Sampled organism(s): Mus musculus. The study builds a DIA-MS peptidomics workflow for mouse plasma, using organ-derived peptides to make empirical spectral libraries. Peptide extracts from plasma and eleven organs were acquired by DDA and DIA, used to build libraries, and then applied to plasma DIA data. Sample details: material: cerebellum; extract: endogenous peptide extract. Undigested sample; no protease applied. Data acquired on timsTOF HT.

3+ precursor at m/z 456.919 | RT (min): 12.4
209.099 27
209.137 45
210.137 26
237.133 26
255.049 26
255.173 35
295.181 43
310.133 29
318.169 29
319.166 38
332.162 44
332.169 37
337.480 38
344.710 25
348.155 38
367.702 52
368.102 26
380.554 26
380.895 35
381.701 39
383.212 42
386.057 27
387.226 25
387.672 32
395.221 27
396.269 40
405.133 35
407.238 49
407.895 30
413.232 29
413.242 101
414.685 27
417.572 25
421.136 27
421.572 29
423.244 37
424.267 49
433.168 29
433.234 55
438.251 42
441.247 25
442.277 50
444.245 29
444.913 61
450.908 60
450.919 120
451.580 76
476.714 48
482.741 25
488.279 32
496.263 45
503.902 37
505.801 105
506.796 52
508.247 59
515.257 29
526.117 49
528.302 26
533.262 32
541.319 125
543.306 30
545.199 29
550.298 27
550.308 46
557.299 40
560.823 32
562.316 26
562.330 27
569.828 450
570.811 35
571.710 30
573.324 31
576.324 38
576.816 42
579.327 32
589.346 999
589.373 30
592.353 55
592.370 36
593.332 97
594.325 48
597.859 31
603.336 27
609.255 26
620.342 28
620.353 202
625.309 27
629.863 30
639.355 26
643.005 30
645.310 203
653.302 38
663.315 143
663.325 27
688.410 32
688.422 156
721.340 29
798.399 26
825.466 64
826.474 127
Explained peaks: 295.181 -> y5++; 332.162 -> b7-H2O++; 344.710 -> y6++; 381.701 -> b8-H2O++; 413.242 -> y7++; 424.267 -> VPRA internal; 450.919 -> parent-H2O+++; 505.801 -> y9++; 541.319 -> y10++; 569.828 -> y11++; 589.346 -> y5; 593.332 -> b12-H2O++; 620.353 -> y12++; 663.325 -> b7-H2O; 688.410 -> y6; 825.466 -> y7
Best match: ETGAGKHVPRAVF
Confidence: 0.99
Stretches of unproven order: G5-K6, P9-F13